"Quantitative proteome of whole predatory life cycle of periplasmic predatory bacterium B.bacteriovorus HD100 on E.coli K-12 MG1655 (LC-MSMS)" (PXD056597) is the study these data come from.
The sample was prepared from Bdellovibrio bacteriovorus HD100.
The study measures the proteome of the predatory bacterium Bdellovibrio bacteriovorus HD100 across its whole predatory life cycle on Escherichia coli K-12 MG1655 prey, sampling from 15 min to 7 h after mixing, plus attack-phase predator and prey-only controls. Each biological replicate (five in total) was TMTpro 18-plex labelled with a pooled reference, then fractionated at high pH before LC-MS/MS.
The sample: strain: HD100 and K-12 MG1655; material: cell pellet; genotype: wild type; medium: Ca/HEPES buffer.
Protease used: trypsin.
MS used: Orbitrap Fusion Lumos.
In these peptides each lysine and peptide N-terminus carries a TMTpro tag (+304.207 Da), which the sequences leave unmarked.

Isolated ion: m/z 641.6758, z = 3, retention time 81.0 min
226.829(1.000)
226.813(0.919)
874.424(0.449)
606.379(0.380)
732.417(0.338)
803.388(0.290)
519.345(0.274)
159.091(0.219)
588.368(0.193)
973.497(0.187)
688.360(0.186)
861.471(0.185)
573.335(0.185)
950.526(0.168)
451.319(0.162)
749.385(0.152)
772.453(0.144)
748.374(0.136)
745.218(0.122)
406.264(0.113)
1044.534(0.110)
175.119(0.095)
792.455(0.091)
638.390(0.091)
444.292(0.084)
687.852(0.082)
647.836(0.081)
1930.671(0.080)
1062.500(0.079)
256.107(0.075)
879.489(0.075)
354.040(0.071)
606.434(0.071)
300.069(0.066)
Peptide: TLSWSAVADDELGVR
Confidence: near certain, 99%
Could also be: none close
Mass error: -0.7 ppm
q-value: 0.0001
Taxon: Bdellovibrio bacteriovorus
Observed mass: 1922.006 Da
Residues whose order the peaks leave open: L12-V14
Peak assignments:
mz,ion
159.091,immonium W
175.119,y(1)
406.264,b(1)
444.292,y(4)
519.345,b(2)
573.335,y(5)
588.368,b(3)-H2O
606.379,b(3)
688.360,y(6)
792.455,b(4)
803.388,y(7)
861.471,b(5)-H2O
874.424,y(8)
879.489,b(5)
950.526,b(6)
973.497,y(9)
1044.534,y(10)